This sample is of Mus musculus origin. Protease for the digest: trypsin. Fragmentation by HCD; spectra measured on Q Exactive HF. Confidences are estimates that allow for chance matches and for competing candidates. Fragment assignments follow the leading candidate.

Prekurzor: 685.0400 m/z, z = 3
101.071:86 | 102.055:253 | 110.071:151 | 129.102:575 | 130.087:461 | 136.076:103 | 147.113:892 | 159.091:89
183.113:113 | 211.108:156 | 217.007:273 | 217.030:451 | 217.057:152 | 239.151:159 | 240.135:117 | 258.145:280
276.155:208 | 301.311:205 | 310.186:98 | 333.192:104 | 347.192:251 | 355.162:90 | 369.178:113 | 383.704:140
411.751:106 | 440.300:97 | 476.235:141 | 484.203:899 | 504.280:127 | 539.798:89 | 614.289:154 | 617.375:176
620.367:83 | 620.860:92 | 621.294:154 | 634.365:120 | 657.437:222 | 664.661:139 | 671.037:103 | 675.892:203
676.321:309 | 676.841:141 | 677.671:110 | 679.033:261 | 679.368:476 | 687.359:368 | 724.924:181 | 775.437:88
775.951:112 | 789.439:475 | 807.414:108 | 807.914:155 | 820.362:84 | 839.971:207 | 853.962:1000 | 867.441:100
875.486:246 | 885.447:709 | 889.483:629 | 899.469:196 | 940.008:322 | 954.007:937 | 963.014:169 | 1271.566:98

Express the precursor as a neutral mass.
The calculation (m/z − 1.00728) × 3 returns 2052.098 Da.

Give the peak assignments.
{"y1": 147.113, "y2": 276.155, "y3": 347.192, "y4": 476.235, "y7": 820.362, "y14++": 807.414, "y16++": 899.469, "b4": 440.300, "b7++": 411.751, "b11++": 617.375, "b13++": 724.924, "b14++": 789.439, "b15++": 853.962, "b16++": 889.483, "b17++": 954.007, "y1-H2O": 129.102, "y1-NH3": 130.087, "y2-H2O": 258.145, "b2-NH3": 239.151, "b3-NH3": 310.186, "parent-H2O+++": 679.033, "parent-NH3+++": 679.368, "imm Q": 101.071, "imm E": 102.055, "y14++ isotope": 807.914}

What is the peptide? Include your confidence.
VRALPERIGLQSQEEAEK
Confidence: very strong
Other candidates: nothing close